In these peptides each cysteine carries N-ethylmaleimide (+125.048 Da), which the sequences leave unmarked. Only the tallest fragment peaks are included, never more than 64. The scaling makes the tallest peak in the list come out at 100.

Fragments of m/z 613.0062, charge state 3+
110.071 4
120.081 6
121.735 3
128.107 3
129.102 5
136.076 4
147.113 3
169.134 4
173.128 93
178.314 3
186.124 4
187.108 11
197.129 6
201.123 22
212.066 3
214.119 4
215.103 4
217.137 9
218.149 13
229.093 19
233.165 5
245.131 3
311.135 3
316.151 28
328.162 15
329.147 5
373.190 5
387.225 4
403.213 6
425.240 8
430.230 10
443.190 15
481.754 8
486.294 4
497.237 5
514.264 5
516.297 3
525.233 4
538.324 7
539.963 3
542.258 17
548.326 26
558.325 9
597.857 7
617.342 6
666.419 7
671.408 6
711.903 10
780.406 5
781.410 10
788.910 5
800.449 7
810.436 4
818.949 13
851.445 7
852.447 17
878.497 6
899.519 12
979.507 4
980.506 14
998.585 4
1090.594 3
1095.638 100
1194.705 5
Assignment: SIDVNNVPVVEIKPDAK [99%]
Formula: C81H137N21O27 | Calculated mass: 1835.9993 Da | Explained intensity: 72% | Cleavages seen: 13 of 16 | Precursor neutral mass: 1835.997 Da | Specificity: one end was not made by the enzyme | Residues the ladder does not order: S1-I2, P14-D15
Ion assignments:
110.071 4 unassigned
120.081 6 unassigned
121.735 3 unassigned
128.107 3 unassigned
129.102 5 y1-H2O
136.076 4 unassigned
147.113 3 y1
169.134 4 internal VP-CO
173.128 93 a2
178.314 3 unassigned
186.124 4 internal VN-CO
187.108 11 internal DV-CO
197.129 6 internal VP
201.123 22 b2
212.066 3 unassigned
214.119 4 internal VN
215.103 4 internal DV
217.137 9 unassigned
218.149 13 y2
229.093 19 internal NN
233.165 5 unassigned
245.131 3 unassigned
311.135 3 unassigned
316.151 28 b3
328.162 15 internal VNN
329.147 5 internal DVN
373.190 5 unassigned
387.225 4 unassigned
403.213 6 unassigned
425.240 8 internal PVVE
430.230 10 y4
443.190 15 internal DVNN
481.754 8 unassigned
486.294 4 unassigned
497.237 5 unassigned
514.264 5 unassigned
516.297 3 unassigned
525.233 4 unassigned
538.324 7 internal PVVEI
539.963 3 unassigned
542.258 17 unassigned
548.326 26 y10 2+
558.325 9 y5
597.857 7 y11 2+
617.342 6 unassigned
666.419 7 internal PVVEIK
671.408 6 y6
711.903 10 y13 2+
780.406 5 unassigned
781.410 10 unassigned
788.910 5 unassigned
800.449 7 y7
810.436 4 b15 2+
818.949 13 y15 2+
851.445 7 unassigned
852.447 17 unassigned
878.497 6 unassigned
899.519 12 y8
979.507 4 unassigned
980.506 14 unassigned
998.585 4 y9
1090.594 3 unassigned
1095.638 100 y10
1194.705 5 y11

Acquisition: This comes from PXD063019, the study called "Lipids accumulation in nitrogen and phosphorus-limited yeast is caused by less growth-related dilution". Organisms in this study: Yarrowia lipolytica and Rhodotorula toruloides. Recorded for this sample: strain: IFO0880; material: cells; method: label-free data-dependent acquisition, Orbitrap Fusion Lumos. The peptides come from proteins digested with trypsin. Fragmentation method: HCD.